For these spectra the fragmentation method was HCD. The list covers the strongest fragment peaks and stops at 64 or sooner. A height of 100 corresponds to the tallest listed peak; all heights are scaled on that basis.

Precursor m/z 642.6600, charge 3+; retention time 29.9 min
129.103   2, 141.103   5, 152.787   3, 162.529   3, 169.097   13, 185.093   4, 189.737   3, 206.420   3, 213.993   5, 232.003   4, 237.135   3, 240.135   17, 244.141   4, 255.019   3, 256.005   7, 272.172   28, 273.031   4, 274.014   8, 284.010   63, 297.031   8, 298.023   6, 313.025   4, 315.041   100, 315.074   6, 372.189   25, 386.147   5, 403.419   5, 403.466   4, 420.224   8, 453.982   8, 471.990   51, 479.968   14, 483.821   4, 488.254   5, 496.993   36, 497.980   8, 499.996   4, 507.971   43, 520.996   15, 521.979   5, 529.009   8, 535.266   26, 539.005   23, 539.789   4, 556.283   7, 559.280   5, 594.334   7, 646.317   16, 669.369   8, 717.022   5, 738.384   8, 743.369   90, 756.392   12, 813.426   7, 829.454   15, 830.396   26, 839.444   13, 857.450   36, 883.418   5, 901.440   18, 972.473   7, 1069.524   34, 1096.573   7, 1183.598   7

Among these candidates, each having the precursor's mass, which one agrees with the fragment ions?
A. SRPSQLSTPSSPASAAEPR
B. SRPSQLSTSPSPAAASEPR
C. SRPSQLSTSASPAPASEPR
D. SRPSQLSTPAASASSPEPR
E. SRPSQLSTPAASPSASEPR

Candidate E: SRPSQLSTPAASPSASEPR. Matches among the b and y ions: 9 for A, 10 for B, 10 for C, 15 for D and 18 for E.

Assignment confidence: very high, 99%
What each peak is: int PA-28 141.10, int PA 169.10, int PS 185.09, int PAA 240.14, b2 244.14, y2 272.17, y7(2+) 372.19, b8-18(2+) 420.22, y4 488.25, y11(2+) 535.27, b11-18(2+) 539.79, b5 556.28, y5 559.28, y6 646.32, b6 669.37, b7-18 738.38, y7 743.37, b7 756.39, a8 829.45, y8 830.40, b8-18 839.44, b8 857.45, y9-18 883.42, y9 901.44, y10 972.47, y11 1069.52, b11 1096.57, b12 1183.60